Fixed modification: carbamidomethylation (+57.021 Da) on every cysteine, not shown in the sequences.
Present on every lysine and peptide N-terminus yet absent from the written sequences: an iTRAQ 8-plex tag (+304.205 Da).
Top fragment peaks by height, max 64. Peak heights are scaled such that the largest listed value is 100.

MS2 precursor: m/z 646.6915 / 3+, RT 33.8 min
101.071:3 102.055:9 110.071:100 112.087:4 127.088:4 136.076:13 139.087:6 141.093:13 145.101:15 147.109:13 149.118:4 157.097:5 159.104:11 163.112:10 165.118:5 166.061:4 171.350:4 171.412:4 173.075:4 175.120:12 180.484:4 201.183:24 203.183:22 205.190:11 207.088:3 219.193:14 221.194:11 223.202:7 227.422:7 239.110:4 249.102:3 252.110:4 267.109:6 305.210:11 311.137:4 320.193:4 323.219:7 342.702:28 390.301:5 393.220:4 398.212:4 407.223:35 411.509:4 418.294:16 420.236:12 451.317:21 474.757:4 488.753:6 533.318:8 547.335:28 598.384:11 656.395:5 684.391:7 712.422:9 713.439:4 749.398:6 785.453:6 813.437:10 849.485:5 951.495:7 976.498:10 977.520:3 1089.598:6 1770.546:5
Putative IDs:
1. LEHEYIHNFK [confident, 99%]
Formula: C76[13C]14H136N22[15N]2O23
Precursor error: -4.8 ppm
Share of listed intensity explained: 53%
Bonds covered: 9 of 9
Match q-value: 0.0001
Neutral mass: 1937.053 Da
Residues whose order the peaks leave open: none
Explained peaks:
m/z 102.055: Imm-E
m/z 110.071: Imm-H
m/z 136.076: Imm-Y
m/z 252.110: internal-HN
m/z 267.109: internal-EH
m/z 305.210: intact tag
m/z 342.702: b3++
m/z 390.301: a1
m/z 398.212: b4-H2O++
m/z 407.223: b4++
m/z 418.294: b1
m/z 451.317: y1
m/z 488.753: b5++
m/z 547.335: b2
m/z 598.384: y2
m/z 656.395: a3
m/z 684.391: b3
m/z 712.422: y3
m/z 813.437: b4
m/z 849.485: y4
m/z 976.498: b5
m/z 1089.598: b6

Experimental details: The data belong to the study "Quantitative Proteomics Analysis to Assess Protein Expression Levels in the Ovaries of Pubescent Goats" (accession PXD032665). The analysed material came from Capra hircus. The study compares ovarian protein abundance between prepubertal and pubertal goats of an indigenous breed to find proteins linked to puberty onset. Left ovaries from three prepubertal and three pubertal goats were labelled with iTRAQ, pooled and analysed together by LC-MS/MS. The sample: strain: Anhui white goat; material: ovary; itraq mix: prepubertal and pubertal ovaries. Enzyme used for proteolysis: trypsin. Tandem mass spectra were obtained on Q Exactive HF.